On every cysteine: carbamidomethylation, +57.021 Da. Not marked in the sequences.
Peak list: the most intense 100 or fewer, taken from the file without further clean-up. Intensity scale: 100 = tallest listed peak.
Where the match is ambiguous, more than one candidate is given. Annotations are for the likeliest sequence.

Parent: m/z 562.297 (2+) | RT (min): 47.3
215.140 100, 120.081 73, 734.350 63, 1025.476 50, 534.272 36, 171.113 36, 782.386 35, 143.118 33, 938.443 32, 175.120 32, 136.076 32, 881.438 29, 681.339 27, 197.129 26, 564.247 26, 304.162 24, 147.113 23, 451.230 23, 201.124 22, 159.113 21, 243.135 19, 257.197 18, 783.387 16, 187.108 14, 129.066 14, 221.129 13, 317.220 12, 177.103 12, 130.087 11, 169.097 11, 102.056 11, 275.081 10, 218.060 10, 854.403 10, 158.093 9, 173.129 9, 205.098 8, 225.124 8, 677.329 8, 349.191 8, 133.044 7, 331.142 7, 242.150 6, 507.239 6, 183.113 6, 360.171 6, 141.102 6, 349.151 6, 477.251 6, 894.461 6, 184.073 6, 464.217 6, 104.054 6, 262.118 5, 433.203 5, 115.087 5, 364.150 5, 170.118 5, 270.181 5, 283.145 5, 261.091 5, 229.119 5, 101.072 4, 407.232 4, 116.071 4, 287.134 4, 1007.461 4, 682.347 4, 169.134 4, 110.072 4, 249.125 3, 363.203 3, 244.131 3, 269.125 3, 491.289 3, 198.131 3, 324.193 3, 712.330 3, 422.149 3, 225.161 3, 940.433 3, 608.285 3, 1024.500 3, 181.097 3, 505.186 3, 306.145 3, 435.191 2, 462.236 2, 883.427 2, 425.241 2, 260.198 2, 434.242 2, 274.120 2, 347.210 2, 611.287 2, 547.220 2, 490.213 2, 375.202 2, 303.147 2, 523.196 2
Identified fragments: 120.081 -> immonium F; 171.113 -> b(2); 143.118 -> a(2); 147.113 -> y(1); 130.087 -> y(1)-NH3; 854.403 -> y(8); 349.191 -> y(3); 477.251 -> y(9)^2; 464.217 -> y(4); 104.054 -> immonium M; 270.181 -> b(3); 712.330 -> y(6); 1024.500 -> y(10); 306.145 -> y(5)^2; 611.287 -> y(5)
Peptide call: VAVAATFDAMK
P(correct): 99%
Other possibilities: none found
Mods: none | Molecular formula: C50H82N12O15S | Share of listed intensity explained: 19% | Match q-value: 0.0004 | Protein match: ABC transporter substrate-binding protein (HMPREF9195_00398, A0AA87TH68) | Residues: 35-45 | Precursor neutral mass: 1122.579 Da | Stretches of unproven order: A9-M10

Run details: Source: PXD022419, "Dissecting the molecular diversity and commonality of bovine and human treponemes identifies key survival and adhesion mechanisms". The sample: organism: Treponema sp. T19; material: cell pellet. Digestion was done with trypsin. Acquisition instrument: Q Exactive.